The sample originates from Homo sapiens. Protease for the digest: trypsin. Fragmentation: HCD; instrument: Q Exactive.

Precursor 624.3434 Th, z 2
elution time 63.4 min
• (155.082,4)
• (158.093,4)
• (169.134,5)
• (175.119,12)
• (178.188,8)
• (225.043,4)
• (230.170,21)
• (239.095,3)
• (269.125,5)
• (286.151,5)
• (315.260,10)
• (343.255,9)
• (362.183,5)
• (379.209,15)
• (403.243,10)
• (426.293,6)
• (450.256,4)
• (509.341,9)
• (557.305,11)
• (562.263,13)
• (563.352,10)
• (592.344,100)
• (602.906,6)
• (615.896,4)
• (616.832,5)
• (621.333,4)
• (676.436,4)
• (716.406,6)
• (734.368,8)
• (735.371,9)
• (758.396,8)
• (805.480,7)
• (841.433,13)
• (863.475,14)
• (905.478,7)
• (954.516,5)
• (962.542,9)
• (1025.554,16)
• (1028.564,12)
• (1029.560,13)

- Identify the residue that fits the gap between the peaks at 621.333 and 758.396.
  The separation is 137.063, consistent with histidine (H) at residue mass 137.059.

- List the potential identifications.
  - [TMT6plex]-LM[Oxidation]HLEFGR | 0.99

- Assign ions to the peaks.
  175.119	y_1
379.209	y_3
621.333	y_5
758.396	y_6
343.255	b_1
158.093	y_1-17
362.183	y_3-17
841.433	y_7-64
426.293	b_2-64
563.352	b_3-64
676.436	b_4-64
805.480	b_5-64
315.260	a_1
592.344	prec-64^2
230.170	tag ion